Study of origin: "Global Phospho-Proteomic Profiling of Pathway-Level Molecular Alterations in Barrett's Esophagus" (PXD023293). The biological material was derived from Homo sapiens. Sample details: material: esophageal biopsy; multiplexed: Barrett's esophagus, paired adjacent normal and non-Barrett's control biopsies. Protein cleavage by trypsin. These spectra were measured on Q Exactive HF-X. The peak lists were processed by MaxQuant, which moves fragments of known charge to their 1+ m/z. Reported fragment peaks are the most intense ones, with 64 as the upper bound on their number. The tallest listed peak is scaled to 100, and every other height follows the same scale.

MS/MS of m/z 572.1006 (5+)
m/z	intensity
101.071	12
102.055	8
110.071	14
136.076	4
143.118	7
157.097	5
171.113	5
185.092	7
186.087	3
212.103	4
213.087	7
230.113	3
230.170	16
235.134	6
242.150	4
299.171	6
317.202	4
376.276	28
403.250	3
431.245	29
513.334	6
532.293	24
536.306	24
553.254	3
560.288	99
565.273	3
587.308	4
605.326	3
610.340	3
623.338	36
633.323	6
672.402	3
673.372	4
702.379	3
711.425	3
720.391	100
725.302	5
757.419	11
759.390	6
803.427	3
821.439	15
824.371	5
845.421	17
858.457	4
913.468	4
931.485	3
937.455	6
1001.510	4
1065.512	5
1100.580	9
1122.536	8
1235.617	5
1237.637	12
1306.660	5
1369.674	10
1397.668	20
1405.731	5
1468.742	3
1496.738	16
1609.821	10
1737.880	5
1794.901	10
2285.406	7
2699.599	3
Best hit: (+229.16)-SNELGDVGVHC(+57.02)VLQGLQTPSC(+57.02)K(+229.16) (high)
Molecular formula: C115[13C]8H204N32[15N]2O39S2
Error: -0.3 ppm
Explained intensity: 82%
Cleavages seen: 18 of 21
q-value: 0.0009
Organism: Homo sapiens
Neutral mass: 2855.467 Da
Residues whose order the peaks leave open: G5-D6, V7-G8, L16-Q17
Peak annotations: imm Q at 101.071, imm E at 102.055, imm H at 110.071, LG-28 internal at 143.118, VG internal at 157.097, LG internal at 171.113, PS internal at 185.092, QG internal at 186.087, QT-18 internal at 212.103, QT internal at 230.113, intact tag at 230.170, LQ internal at 242.150, LQG internal at 299.171, b1 at 317.202, y1 at 376.276, a2 at 403.250, b2 at 431.245, a3 at 532.293, y2 at 536.306, b3 at 560.288, y3-18 at 605.326, y3 at 623.338, b4 at 673.372, y4-18 at 702.379, y4 at 720.391, y5-18 at 803.427, y5 at 821.439, b6 at 845.421, y6-18 at 931.485, b8 at 1001.510, b9 at 1100.580, b10 at 1237.637, a11 at 1369.674, b11 at 1397.668, a12 at 1468.742, b12 at 1496.738, b13 at 1609.821, b14 at 1737.880, b15 at 1794.901